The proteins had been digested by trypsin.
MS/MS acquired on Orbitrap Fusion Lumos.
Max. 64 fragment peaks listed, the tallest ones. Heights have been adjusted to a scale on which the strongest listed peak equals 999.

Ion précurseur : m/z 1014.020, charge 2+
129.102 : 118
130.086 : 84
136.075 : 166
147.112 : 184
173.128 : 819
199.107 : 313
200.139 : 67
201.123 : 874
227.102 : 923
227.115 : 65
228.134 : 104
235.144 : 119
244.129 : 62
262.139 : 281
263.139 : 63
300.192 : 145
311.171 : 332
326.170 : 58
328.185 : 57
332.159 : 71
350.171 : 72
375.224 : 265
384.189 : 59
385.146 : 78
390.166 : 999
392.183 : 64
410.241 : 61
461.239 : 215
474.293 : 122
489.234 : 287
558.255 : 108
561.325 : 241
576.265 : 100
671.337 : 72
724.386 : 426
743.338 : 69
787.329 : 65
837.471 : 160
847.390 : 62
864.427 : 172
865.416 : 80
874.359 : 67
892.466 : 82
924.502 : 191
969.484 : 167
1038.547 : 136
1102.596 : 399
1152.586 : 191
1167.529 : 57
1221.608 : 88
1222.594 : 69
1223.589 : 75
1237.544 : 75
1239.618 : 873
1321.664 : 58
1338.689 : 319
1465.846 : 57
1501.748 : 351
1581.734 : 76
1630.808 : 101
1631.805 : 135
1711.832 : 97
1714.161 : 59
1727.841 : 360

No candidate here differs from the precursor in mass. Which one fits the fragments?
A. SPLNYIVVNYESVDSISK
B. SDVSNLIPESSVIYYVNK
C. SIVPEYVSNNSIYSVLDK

SIVPEYVSNNSIYSVLDK (C).

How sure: almost certain, 99%
Labelled peaks: {"y1": 147.112, "y2": 262.139, "y3": 375.224, "y4": 474.293, "y5": 561.325, "y6": 724.386, "y7": 837.471, "y8": 924.502, "y9": 1038.547, "y10": 1152.586, "y11": 1239.618, "y12": 1338.689, "y13": 1501.748, "y14": 1630.808, "y15": 1727.841, "y15++": 864.427, "b2": 201.123, "b3": 300.192, "y1-H2O": 129.102, "y1-NH3": 130.086, "y2-H2O": 244.129, "y11-H2O": 1221.608, "y11-NH3": 1222.594, "y12-NH3": 1321.664, "b6-H2O": 671.337, "a2": 173.128, "internal PE-CO": 199.107, "internal PE": 227.102, "internal YV-CO": 235.144, "internal YV": 263.139, "internal VPE": 326.170, "internal VLD": 328.185, "internal YVS-H2O": 332.159, "internal YVS": 350.171, "internal PEY": 390.166, "internal EYV": 392.183, "internal VPEY": 489.234, "internal PEYVS": 576.265, "Imm-Y": 136.075, "y11-NH3 M+1": 1223.589, "y14 M+1": 1631.805}